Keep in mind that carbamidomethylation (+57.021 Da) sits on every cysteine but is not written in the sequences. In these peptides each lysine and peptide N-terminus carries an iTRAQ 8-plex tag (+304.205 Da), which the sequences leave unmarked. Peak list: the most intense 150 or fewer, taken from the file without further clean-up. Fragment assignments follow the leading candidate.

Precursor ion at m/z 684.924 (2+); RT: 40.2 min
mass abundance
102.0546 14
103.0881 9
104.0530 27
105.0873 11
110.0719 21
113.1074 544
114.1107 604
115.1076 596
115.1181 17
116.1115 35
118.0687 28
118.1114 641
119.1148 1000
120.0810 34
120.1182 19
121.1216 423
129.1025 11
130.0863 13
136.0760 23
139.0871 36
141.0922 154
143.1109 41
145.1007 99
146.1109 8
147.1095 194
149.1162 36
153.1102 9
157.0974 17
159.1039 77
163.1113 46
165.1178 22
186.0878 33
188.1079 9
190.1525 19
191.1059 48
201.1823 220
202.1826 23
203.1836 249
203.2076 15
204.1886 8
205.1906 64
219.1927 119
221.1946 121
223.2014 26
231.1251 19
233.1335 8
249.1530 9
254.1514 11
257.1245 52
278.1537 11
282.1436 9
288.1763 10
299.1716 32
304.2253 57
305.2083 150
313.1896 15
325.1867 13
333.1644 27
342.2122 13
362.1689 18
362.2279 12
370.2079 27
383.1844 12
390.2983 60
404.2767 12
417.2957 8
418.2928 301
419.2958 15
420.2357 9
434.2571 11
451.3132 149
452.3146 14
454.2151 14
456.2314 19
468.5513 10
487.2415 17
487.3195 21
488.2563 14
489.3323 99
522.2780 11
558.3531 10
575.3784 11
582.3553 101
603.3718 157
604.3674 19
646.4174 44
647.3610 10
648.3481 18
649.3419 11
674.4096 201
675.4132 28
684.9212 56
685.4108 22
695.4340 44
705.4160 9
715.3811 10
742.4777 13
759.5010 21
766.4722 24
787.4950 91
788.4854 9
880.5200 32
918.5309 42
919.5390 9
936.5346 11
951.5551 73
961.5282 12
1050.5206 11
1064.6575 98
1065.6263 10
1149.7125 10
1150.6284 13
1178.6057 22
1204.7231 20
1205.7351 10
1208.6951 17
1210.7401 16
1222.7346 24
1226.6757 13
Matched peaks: 451.31 [y1], 582.36 [y2], 695.43 [y3], 766.47 [y4], 880.52 [y5], 951.56 [y6], 418.29 [b1], 489.33 [b2], 603.37 [b3], 674.41 [b4], 787.50 [b5], 918.53 [b6], 390.30 [a1], 575.38 [a3], 646.42 [a4], 759.50 [a5], 684.92 [p^2+], 257.12 [int ANA], 299.17 [int NAI], 370.21 [int ANAI], 104.05 [imm(M)], 305.21 [whole tag], 113.11 [reporter ion], 114.11 [reporter ion], 115.11 [reporter ion], 115.12 [reporter ion], 116.11 [reporter ion], 118.11 [reporter ion], 119.11 [reporter ion], 120.12 [reporter ion], 121.12 [reporter ion], 419.30 [b1 isotope], 452.31 [y1 isotope], 675.41 [b4 isotope], 919.54 [b6 isotope]
Shortlist:
- IANAIMK (confident, 99%)
Modified residues: only the fixed ones
Matched intensity: 68%
Cleavages seen: 6 of 6
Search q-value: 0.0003

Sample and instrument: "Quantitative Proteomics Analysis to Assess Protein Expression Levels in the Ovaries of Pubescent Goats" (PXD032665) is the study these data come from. Sample: Capra hircus. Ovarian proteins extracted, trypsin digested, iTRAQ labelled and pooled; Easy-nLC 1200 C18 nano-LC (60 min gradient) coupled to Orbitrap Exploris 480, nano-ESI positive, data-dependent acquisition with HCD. Recorded for this sample: strain: Anhui white goat; material: ovary; itraq mix: prepubertal and pubertal ovaries. Protease used: trypsin.